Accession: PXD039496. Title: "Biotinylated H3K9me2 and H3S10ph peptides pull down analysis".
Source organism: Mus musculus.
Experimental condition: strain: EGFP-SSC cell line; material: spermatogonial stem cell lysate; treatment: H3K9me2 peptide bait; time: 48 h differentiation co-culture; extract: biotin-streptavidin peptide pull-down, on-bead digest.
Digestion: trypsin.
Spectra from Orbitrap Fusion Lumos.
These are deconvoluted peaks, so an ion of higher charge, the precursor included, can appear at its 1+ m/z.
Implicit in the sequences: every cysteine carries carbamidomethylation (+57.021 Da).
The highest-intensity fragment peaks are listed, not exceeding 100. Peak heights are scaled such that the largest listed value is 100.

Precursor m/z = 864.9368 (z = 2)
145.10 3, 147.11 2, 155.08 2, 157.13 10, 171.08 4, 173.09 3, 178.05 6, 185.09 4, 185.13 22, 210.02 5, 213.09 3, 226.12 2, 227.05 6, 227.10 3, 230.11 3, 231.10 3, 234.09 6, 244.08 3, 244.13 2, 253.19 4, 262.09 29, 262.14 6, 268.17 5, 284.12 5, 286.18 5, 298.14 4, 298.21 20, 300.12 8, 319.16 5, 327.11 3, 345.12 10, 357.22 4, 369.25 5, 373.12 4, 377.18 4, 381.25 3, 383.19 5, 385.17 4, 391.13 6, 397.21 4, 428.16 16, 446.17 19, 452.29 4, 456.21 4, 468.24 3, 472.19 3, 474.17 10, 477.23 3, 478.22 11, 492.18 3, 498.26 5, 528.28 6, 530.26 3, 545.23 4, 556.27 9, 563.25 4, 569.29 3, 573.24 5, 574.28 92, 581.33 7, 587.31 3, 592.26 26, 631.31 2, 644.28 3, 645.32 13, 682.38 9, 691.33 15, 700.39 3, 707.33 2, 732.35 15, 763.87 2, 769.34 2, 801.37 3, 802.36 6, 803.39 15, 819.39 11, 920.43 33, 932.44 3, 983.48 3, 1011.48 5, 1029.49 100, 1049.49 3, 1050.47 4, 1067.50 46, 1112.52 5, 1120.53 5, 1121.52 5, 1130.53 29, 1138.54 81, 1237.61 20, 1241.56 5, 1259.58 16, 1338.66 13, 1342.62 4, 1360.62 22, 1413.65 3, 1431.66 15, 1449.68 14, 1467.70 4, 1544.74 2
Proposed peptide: ALLATETPEASAPGTS[Formyl]GK (85%)
PTMs: formylation on S16
Molecular formula: C73H121N19O29
Share of listed intensity explained: 48%
Cleavages seen: 14 of 17
Protein match: Ribosomal L1 domain-containing protein 1 (Rsl1d1, Q8BVY0)
Position in protein: 393-410
Species: Mus musculus
Observed mass: 1727.859 Da
Residues the ladder does not order: A1-L2, G14-T15, S16-G17
Labelled peaks: [(147.11, "y1"), (319.16, "y3"), (477.23, "y5"), (574.28, "y6"), (645.32, "y7"), (732.35, "y8"), (803.39, "y9"), (932.44, "y10"), (1029.49, "y11"), (1130.53, "y12"), (1259.58, "y13"), (1360.62, "y14"), (1431.66, "y15"), (1544.74, "y16"), (185.13, "b2"), (298.21, "b3"), (369.25, "b4"), (700.39, "b7"), (556.27, "y6-H2O"), (1011.48, "y11-H2O"), (1112.52, "y12-H2O"), (1241.56, "y13-H2O"), (1342.62, "y14-H2O"), (1413.65, "y15-H2O"), (707.33, "y15-H2O++"), (763.87, "y16-H2O++"), (452.29, "b5-H2O"), (581.33, "b6-H2O"), (682.38, "b7-H2O"), (157.13, "a2"), (145.10, "internal AT-CO"), (155.08, "internal PG"), (173.09, "internal AT"), (213.09, "internal TE-H2O"), (226.12, "internal APG"), (227.10, "internal PE"), (230.11, "internal ASA"), (231.10, "internal TE"), (268.17, "internal LAT-H2O"), (286.18, "internal LAT"), (298.14, "internal PEA"), (385.17, "internal PEAS"), (456.21, "internal PEASA")]